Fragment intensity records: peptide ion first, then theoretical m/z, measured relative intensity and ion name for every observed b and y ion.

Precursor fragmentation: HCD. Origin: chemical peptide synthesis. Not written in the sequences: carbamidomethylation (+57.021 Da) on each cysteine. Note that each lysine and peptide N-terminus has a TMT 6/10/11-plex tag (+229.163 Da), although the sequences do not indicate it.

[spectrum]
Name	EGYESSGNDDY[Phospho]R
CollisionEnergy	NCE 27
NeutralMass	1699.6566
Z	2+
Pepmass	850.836
Mass                relative abundance  Annotation
===========================================================
175.119             7                   y1+
359.213             15                  b1+
416.234             5                   b2+
418.149             100                 y2+
533.176             30                  y3+
579.298             6                   b3+
708.340             17                  b4+
795.372             5                   b5+
882.404             6                   b6+
906.299             5                   y7+
939.426             3                   b7+
993.331             14                  y8+
1053.469            3                   b8+
1122.374            3                   y9+
1168.496            15                  b9+
1283.522            45                  b10+
1285.437            3                   y10+
1342.458            8                   y11+

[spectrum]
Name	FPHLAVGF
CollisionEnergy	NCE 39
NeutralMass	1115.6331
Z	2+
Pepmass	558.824
Mass                relative abundance  Annotation
===========================================================
166.086             9                   y1+
223.108             13                  y2+
322.176             4                   y3+
362.721             100                 b4++
377.239             38                  b1+
398.239             71                  b5++
447.774             2                   b6++
474.291             29                  b2+
476.284             2                   b7++
611.350             93                  b3+
724.434             7                   b4+
795.471             4                   b5+

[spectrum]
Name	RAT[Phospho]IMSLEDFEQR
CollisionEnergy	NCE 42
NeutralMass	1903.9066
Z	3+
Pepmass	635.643
Mass                relative abundance  Annotation
===========================================================
175.119             82                  y1+
193.639             42                  b1++
229.158             20                  b2++
303.178             100                 y2+
319.665             24                  b3++
386.271             9                   b1+
432.220             12                  y3+
441.727             3                   b5++
457.308             6                   b2+
579.289             81                  y4+
606.306             4                   b8++
663.820             5                   b9++
694.315             40                  y5+
823.358             31                  y6+
936.442             14                  y7+
1023.474            24                  y8+
1154.515            8                   y9+
1267.599            4                   y10+

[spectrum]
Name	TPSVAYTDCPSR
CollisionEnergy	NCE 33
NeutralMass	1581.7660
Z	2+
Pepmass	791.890
Mass                relative abundance  Annotation
===========================================================
175.119             9                   y1+
331.218             81                  b1+
359.204             8                   y3+
515.303             4                   b3+
519.234             100                 y4+
614.371             10                  b4+
626.785             3                   y11++
634.261             3                   y5+
685.408             14                  b5+
735.309             5                   y6+
848.472             6                   b6+
898.372             6                   y7+
949.519             2                   b7+
969.409             10                  y8+
1064.546            33                  b8+
1068.478            3                   y9+
1155.510            3                   y10+
1224.577            5                   b9+
1252.563            51                  y11+
1408.662            1                   b11+

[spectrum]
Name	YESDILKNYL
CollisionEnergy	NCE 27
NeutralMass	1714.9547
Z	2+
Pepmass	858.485
Mass                relative abundance  Annotation
===========================================================
393.234             24                  b1+
522.276             28                  b2+
609.308             9                   b3+
654.384             56                  b7++
711.406             57                  b8++
724.335             62                  b4+
766.466             20                  y4+
792.937             100                 b9++
837.419             18                  b5+
879.550             21                  y5+
950.503             17                  b6+
992.634             42                  y6+
1107.661            5                   y7+
1194.693            16                  y8+
1323.736            12                  y9+

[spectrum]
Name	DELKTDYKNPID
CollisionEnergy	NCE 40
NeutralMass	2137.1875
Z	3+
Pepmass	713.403
Mass                relative abundance  Annotation
===========================================================
247.129             7                   y2+
344.182             19                  y3+
345.197             51                  b1+
458.225             4                   y4+
472.794             13                  b4++
474.240             35                  b2+
523.318             4                   b5++
580.832             100                 b6++
587.324             15                  b3+
662.363             8                   b7++
776.443             4                   y9++
815.482             8                   y5+
832.985             5                   y10++
840.992             4                   b8++
897.506             10                  y11++
898.014             16                  b9++
944.582             5                   b4+
978.546             22                  y6+
1093.573            5                   y7+
1160.656            14                  b6+
1194.620            6                   y8+

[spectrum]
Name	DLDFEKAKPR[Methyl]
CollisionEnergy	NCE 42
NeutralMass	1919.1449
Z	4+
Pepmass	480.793
Mass                relative abundance  Annotation
===========================================================
189.135             41                  y1+
286.187             28                  y2+
322.226             3                   y3++
345.197             54                  b1+
357.745             7                   y4++
357.918             10                  y5+++
449.955             54                  y7+++
458.281             21                  b2+
488.298             5                   y8+++
525.992             17                  y9+++
545.662             15                  b8+++
573.308             100                 b3+
578.013             3                   b9+++
600.895             3                   y6++
603.842             14                  b6++
639.361             9                   b7++
674.429             9                   y7++
714.482             5                   y4+
720.377             15                  b4+
731.943             7                   y8++
849.419             10                  b5+

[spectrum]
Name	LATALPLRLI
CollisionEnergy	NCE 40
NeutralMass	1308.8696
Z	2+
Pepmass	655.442
Mass                relative abundance  Annotation
===========================================================
132.102             2                   y1+
245.186             9                   y2+
343.254             100                 b1+
401.287             6                   y3+
414.291             39                  b2+
515.339             34                  b3+
533.353             14                  b8++
586.376             83                  b4+
589.895             2                   b9++
611.424             22                  y5+
699.460             84                  b5+
724.508             7                   y6+
795.545             6                   y7+
896.593             7                   y8+
909.597             7                   b7+
967.630             15                  y9+

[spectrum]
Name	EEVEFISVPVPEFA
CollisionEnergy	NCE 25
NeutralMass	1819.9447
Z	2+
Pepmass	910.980
Mass                relative abundance  Annotation
===========================================================
237.123             11                  y2+
463.219             100                 y4+
659.340             48                  y6+
716.366             8                   b4+
863.435             10                  b5+
976.519             24                  b6+
1063.551            15                  b7+
1162.619            38                  b8+
1358.740            40                  b10+

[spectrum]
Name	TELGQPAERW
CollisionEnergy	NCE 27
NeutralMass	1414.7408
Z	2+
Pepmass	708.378
Mass                relative abundance  Annotation
===========================================================
205.097             4                   y1+
331.218             17                  b1+
361.198             27                  y2+
460.260             44                  b2+
490.241             2                   y3+
573.345             25                  b3+
606.333             63                  b9++
630.366             17                  b4+
658.331             30                  y5+
758.425             100                 b5+
786.389             5                   y6+
843.411             27                  y7+
926.514             14                  b7+
956.495             30                  y8+
1055.557            28                  b8+
1085.537            18                  y9+

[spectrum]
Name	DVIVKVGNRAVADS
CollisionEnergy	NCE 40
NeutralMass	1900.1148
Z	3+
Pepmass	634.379
Mass                relative abundance  Annotation
===========================================================
106.050             9                   y1+
221.077             14                  y2+
345.197             100                 b1+
444.266             71                  b2+
507.342             96                  b5++
556.876             47                  b6++
557.350             73                  b3+
585.387             21                  b7++
623.359             10                  y10++
642.408             33                  b8++
656.418             36                  b4+
672.893             17                  y11++
729.435             14                  y12++
778.970             23                  y13++
789.385             24                  y8+
888.453             17                  y9+
1245.711            6                   y10+

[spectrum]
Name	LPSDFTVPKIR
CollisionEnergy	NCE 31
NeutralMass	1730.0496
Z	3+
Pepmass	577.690
Mass                relative abundance  Annotation
===========================================================
175.119             10                  y1+
288.203             1                   y2+
343.254             31                  b1+
371.760             13                  y4++
421.295             2                   y5++
471.819             2                   y6++
527.339             2                   b3+
545.353             100                 y7++
602.866             2                   y8++
642.366             54                  b4+
646.382             2                   y9++
694.909             77                  y10++
722.434             6                   b9++
742.514             21                  y4+
778.976             11                  b10++
841.582             3                   y5+
890.482             11                  b6+
942.630             3                   y6+
989.551             5                   b7+
1089.698            1                   y7+

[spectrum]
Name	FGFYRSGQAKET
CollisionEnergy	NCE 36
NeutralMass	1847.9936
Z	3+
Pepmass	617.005
Mass                relative abundance  Annotation
===========================================================
377.239             22                  b1+
434.260             26                  b2+
450.750             22                  b5++
494.266             4                   b6++
581.328             100                 b3+
586.806             11                  b8++
606.366             41                  y3+
622.325             4                   b9++
677.403             56                  y4+
708.378             15                  y10++
736.888             56                  y11++
744.392             44                  b4+
800.954             4                   b10++
805.462             15                  y5+
862.483             33                  y6+
949.515             56                  y7+
1044.546            7                   b7+
1243.642            11                  b9+
1729.943            4                   b11+